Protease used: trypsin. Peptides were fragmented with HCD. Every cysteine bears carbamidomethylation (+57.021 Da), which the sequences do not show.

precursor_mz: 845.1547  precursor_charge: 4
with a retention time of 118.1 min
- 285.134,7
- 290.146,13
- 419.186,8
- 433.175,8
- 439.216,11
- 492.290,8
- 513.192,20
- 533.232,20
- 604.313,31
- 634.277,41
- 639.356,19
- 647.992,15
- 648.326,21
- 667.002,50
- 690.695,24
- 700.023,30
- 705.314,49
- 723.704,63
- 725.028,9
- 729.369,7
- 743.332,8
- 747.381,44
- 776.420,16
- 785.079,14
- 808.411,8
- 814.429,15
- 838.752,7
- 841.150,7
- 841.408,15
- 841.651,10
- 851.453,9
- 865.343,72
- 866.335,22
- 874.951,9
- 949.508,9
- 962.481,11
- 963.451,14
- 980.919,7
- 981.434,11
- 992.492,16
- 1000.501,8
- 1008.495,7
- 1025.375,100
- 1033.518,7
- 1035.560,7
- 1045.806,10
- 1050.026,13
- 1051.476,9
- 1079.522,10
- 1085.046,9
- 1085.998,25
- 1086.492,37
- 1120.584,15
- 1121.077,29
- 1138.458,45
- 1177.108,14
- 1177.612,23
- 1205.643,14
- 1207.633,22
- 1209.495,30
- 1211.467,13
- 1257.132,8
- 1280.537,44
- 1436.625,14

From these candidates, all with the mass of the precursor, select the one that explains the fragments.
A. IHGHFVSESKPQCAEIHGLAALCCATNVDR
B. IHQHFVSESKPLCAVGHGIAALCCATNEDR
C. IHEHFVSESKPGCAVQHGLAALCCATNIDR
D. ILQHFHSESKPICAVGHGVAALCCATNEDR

Result: D, ILQHFHSESKPICAVGHGVAALCCATNEDR. The number of matched b and y ions is 2 for A, 20 for B, 1 for C and 32 for D.

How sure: firm
Explained peaks:
* 285.13 = int(HF)
* 290.15 = y2
* 419.19 = y3
* 433.18 = y7^2
* 492.29 = b4
* 513.19 = y8^2
* 533.23 = y4
* 604.31 = b10^2
* 634.28 = y5
* 639.36 = b5
* 647.99 = b17^3
* 648.33 = b17^3 iso1
* 667.00 = b18^3
* 700.02 = b19^3
* 705.31 = y6
* 723.70 = b20^3
* 747.38 = b21^3
* 776.42 = b6
* 785.08 = b22^3
* 865.34 = y7
* 962.48 = b17-H2O^2
* 980.92 = y18^2
* 992.49 = b8
* 1025.38 = y8
* 1079.52 = b9
* 1085.05 = b20^2
* 1086.00 = y20^2
* 1086.49 = y20^2 iso1
* 1120.58 = b21^2
* 1121.08 = b21^2 iso1
* 1138.46 = y9
* 1177.11 = b22^2
* 1177.61 = b22^2 iso1
* 1207.63 = b10
* 1209.50 = y10
* 1257.13 = b23^2
* 1280.54 = y11
* 1436.63 = y13